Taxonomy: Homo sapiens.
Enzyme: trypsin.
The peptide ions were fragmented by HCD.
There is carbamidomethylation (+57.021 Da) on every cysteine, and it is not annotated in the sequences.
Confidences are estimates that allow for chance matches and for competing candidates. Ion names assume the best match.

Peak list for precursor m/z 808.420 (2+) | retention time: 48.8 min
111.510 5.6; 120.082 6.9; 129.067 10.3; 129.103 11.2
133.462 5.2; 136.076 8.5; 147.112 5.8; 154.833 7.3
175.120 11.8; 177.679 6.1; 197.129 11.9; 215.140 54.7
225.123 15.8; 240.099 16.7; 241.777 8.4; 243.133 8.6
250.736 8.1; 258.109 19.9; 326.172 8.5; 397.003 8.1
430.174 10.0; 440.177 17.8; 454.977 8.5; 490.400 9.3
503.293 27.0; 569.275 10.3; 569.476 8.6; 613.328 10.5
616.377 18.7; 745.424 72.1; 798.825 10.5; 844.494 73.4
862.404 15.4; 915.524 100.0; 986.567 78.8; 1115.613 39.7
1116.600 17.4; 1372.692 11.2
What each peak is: y1 +R = 175.120, y4 +SQL = 503.293, y5 +L = 616.377, y6 +E = 745.424, y7 +V = 844.494, y8 +A = 915.524, y9 +A = 986.567, y10 +E = 1115.613, y12 +EQ = 1372.692, b2 +EI = 243.133, y11-H2O^2 = 613.328, b2-H2O = 225.123, a2 = 215.140, int EQ-H2O = 240.099, int EQ = 258.109
First choice: EIEQEAAVELSQLR as its M+1 isotope
How sure: 0.90
Modified residues: none
Calculated mass: 1613.8261 Da
Share of listed intensity explained: 72%
Cleavages seen: 9 of 13
Protein: Cytochrome b-c1 complex subunit Rieske, mitochondrial (UQCRFS1, P47985)
Organism: Homo sapiens
Order not shown by the fragments: E1-I2, E3-Q4, S11-L13